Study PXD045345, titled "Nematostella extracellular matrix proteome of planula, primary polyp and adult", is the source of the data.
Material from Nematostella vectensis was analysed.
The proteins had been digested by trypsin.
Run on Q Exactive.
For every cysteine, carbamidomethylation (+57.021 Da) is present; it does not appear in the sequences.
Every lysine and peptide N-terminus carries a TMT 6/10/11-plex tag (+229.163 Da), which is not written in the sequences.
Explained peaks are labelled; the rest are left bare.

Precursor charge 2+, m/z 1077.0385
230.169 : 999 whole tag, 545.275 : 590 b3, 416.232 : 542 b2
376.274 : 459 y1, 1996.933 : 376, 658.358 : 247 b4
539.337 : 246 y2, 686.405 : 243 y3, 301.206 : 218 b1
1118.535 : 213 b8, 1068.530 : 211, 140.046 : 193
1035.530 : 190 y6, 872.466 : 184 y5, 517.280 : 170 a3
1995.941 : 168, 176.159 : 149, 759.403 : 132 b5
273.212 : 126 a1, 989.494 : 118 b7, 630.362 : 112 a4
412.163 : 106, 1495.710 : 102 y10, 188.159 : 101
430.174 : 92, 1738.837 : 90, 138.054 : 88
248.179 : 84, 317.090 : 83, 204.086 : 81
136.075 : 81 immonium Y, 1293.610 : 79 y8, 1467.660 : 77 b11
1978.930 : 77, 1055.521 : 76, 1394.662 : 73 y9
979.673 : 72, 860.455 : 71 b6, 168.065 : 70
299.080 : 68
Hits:
1) ADEITTEEYGEFYK: 0.99
Elemental formula: C92[13C]8H147N17[15N]2O33 | Precursor error: +0.3 ppm | Intensity explained: 71% | Observed mass: 2152.062 Da | Peptide ends: one end was not made by the enzyme | Order not shown by the fragments: G10-E11